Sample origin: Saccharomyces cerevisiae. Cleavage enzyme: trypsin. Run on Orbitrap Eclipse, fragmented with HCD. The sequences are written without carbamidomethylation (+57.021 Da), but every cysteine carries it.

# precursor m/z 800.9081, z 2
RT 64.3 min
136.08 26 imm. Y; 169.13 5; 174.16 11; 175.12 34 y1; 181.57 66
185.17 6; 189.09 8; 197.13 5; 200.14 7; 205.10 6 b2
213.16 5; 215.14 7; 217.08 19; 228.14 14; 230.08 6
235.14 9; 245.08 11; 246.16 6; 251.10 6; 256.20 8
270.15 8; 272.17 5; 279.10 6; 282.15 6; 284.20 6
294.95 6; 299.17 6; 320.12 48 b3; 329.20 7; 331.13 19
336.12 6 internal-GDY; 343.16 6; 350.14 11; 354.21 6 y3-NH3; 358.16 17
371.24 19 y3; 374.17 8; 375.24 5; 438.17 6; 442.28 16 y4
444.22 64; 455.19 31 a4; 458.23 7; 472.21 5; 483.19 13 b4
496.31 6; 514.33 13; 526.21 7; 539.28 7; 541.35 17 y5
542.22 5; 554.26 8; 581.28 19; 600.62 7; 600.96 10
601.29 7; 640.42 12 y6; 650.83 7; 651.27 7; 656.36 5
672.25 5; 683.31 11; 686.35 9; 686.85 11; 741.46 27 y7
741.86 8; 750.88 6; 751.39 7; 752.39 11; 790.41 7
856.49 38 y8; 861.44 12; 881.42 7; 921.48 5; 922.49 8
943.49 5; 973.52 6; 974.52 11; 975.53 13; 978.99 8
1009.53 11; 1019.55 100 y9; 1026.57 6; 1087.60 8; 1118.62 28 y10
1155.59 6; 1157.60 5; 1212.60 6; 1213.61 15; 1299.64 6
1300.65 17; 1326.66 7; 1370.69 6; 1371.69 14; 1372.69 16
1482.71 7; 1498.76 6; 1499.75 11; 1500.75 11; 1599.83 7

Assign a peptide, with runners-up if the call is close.
FGDYVYDTVVAPVR
Certainty: near certain